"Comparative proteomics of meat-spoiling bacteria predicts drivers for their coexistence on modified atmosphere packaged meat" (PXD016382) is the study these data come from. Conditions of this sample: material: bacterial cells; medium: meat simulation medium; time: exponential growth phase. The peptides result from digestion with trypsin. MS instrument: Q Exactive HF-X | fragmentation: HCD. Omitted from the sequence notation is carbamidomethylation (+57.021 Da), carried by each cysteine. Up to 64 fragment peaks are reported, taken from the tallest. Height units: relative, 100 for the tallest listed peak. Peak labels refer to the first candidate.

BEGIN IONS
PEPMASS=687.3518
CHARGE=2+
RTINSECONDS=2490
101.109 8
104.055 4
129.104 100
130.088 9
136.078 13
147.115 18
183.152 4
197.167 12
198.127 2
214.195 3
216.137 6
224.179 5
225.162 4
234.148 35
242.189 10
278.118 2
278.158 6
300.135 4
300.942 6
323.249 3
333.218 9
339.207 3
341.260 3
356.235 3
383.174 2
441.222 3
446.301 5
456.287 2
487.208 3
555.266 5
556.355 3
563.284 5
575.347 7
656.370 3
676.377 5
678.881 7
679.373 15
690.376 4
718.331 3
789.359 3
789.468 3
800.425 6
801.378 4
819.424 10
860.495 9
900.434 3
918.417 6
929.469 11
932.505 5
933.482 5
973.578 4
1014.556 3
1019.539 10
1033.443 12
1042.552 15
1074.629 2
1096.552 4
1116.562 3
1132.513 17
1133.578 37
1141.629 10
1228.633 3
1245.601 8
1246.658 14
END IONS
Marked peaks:
147.115: y1 +K
278.158: y2 +M
441.222: y3 +Y
555.266: y4 +N
718.331: y5 +Y
918.417: y7 +EA
1033.443: y8 +D
1132.513: y9 +V
1245.601: y10 +L
242.189: b2 +KL
341.260: b3 +V
456.287: b4 +D
656.370: b6 +EA
933.482: b8 +YN
1096.552: b9 +Y
129.104: y1-H2O
130.088: y1-NH3
224.179: b2-H2O
225.162: b2-NH3
323.249: b3-H2O
101.109: a1
214.195: a2
104.055: immonium M
136.078: immonium Y
Candidates: {"KLVDEAYNYMK": "secure"}
Calculated mass: 1372.6697 Da; Precursor mass error: +14.1 ppm; Share of listed intensity explained: 46%; Cleavages seen: 9 of 10; Termini: one end was not made by the enzyme; Residues the ladder does not order: E5-A6